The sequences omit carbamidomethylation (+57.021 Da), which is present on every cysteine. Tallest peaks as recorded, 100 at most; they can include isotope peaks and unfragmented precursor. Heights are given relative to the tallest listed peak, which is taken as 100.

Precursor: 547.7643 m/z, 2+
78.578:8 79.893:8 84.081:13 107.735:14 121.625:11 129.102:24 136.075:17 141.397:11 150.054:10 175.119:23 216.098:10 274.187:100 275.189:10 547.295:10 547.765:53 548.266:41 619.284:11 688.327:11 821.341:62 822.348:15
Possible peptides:
#1 YSRPDSDVR [99%]
PTMs: none
Chemical formula: C45H71N15O17
Precursor error: -1.1 ppm
Share of listed intensity explained: 74%
Bonds covered: 4 of 8
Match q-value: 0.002
Precursor neutral mass: 1093.514 Da
Marked peaks: imm(Y) 136.075; y1+ 175.119; y2+ 274.187; y2+ M+1 275.189; precursor++ 547.765; precursor++ M+1 548.266; b5+ 619.284; y6+ 688.327; b7+ 821.341; b7+ M+1 822.348

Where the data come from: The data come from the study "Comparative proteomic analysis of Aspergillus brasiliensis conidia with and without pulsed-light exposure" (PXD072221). Sample: Aspergillus brasiliensis CBS 101740. The sample: strain: CBS 101740; material: conidia; treatment: pulsed light; dose: 1.24 J/cm2. The proteins were cleaved with trypsin. Recorded on Q Exactive HF.